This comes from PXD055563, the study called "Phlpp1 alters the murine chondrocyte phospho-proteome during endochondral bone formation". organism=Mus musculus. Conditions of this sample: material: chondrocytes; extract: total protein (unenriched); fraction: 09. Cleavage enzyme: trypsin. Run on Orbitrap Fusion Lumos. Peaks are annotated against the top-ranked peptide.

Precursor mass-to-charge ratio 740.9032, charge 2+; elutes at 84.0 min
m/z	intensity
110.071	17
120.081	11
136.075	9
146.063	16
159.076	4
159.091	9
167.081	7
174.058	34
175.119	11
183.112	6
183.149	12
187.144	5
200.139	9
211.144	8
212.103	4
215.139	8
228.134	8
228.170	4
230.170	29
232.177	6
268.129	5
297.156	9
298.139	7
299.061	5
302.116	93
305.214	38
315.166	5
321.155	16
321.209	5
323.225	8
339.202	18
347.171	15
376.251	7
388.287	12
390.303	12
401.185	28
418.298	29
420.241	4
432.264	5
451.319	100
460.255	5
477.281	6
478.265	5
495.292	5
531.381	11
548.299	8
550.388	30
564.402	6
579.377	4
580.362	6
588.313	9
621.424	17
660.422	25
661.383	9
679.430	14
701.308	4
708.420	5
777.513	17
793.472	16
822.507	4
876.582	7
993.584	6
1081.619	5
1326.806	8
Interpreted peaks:
* 451.319 = y1 +K[+304.2071]
* 550.388 = y2 +V
* 679.430 = y3 +E
* 793.472 = y4 +N
* 993.584 = y6 +SL
* 174.058 = b1 +[+42.0106]-M
* 302.116 = b2 +Q
* 401.185 = b3 +V
* 146.063 = a1
* 297.156 = internal QVS-H2O
* 315.166 = internal QVS
* 305.214 = intact tag
Call: [+42.0106]-MQVSSLNEVK[+304.2071], 0.99
Modifications: acetylation on the N-terminus and a TMTpro tag on K10
Molecular formula: C57[13C]7H110N14[15N]2O21S
Calculated mass: 1479.7928 Da
Precursor error: -0.6 ppm
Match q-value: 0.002
Protein's organism: Mus musculus
Measured neutral mass: 1479.792 Da